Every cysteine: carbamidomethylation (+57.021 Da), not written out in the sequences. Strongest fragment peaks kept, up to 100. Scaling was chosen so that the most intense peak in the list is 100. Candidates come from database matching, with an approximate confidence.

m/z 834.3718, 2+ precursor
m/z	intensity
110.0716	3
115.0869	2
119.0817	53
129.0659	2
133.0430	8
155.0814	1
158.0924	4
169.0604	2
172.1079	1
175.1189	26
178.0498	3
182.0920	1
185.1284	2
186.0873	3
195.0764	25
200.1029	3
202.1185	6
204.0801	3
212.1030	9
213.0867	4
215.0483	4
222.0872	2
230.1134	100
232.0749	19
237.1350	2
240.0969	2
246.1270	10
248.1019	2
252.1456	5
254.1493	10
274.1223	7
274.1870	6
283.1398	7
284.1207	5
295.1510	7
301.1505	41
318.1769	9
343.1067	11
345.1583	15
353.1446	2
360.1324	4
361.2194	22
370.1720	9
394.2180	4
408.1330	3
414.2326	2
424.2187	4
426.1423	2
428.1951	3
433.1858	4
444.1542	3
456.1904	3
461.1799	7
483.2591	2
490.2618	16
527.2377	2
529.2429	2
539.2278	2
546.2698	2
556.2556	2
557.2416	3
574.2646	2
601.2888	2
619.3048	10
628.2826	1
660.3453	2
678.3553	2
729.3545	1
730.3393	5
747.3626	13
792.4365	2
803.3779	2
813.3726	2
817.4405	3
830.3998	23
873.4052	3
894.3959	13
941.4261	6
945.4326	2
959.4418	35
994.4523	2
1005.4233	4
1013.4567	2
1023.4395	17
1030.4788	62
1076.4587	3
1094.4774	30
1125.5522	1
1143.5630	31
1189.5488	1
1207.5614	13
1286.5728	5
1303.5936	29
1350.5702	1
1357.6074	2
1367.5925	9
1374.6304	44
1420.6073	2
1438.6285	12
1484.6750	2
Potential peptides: {"TQACLAEM[+15.9949]QEESVR": "very strong"}
PTMs: oxidation on M8
Bonds covered: 12 of 13
Precursor neutral mass: 1666.729 Da
Order not fixed by the main ion series: T1-Q2
Ion assignments: {"C(cam) immonium": 133.04, "y1-NH3": 158.09, "int(QA-CO)": 172.11, "y1": 175.12, "int(LA)": 185.13, "int(QA)": 200.10, "a2": 202.12, "int(AC-CO)": 204.08, "b2-H2O": 212.10, "b2-NH3": 213.09, "b2": 230.11, "int(AC)": 232.07, "int(CL-CO)": 246.13, "int(CL)": 274.12, "y2": 274.19, "b3-H2O": 283.14, "b3-NH3": 284.12, "b3": 301.15, "int(ACL)": 345.16, "int(QAC)": 360.13, "y3": 361.22, "a4": 433.19, "b4-NH3": 444.15, "b4": 461.18, "y4": 490.26, "y9-NH3++": 539.23, "a5": 546.27, "b5-H2O": 556.26, "b5-NH3": 557.24, "b5": 574.26, "y5-H2O": 601.29, "y5": 619.30, "y6-H2O": 729.35, "y6-NH3": 730.34, "y6": 747.36, "y7-CH4SO": 830.40, "y7": 894.40, "y8-CH4SO": 959.44, "y8-H2O": 1005.42, "y8": 1023.44, "y9-CH4SO": 1030.48, "y9-H2O": 1076.46, "y9": 1094.48, "y10-CH4SO": 1143.56, "y10-H2O": 1189.55, "y10": 1207.56, "y11-CH4SO": 1303.59, "y11-NH3": 1350.57, "y11": 1367.59, "y12-CH4SO": 1374.63, "y12-H2O": 1420.61, "y12": 1438.63}

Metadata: The study's record names Spodoptera frugiperda and Trichoplusia ni. Experimental condition: strain: Sf21; material: cells; extract: tryptic peptides, high pH reversed-phase prefractionated; method: MaxQuant Andromeda peak list, HCD FTMS. Enzyme used for proteolysis: trypsin. The peak lists were processed by MaxQuant, which moves fragments of known charge to their 1+ m/z.